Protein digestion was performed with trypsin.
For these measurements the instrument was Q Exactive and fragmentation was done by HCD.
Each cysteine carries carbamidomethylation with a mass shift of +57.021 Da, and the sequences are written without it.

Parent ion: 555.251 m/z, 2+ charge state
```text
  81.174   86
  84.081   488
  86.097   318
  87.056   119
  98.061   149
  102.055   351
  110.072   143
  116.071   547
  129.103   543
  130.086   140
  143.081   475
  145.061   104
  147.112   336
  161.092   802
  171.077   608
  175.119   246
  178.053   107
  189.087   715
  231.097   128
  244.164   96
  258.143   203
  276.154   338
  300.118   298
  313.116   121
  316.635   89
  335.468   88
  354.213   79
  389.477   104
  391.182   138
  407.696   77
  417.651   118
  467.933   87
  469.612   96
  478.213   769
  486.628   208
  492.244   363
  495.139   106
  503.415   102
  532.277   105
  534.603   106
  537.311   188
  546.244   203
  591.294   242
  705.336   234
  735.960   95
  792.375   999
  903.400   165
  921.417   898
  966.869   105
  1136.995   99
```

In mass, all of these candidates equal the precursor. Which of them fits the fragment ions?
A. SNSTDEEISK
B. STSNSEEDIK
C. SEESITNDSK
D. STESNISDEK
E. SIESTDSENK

Option D. Looking at matched b and y ions, we get 1 for A, 3 for B, 2 for C, 9 for D and 1 for E.

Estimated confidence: 99%
Assignments: y1 (147.11) | y2 (276.15) | y3 (391.18) | y4 (478.21) | y5 (591.29) | y6 (705.34) | y7 (792.38) | y8 (921.42) | b2 (189.09) | y1-H2O (129.10) | y1-NH3 (130.09) | y2-H2O (258.14) | y8-H2O (903.40) | b2-H2O (171.08) | b3-H2O (300.12) | a2 (161.09) | prec-H2O^2 (546.24) | internal TE (231.10) | K-NH3 immonium (84.08) | L/I immonium (86.10) | N immonium (87.06) | E immonium (102.06)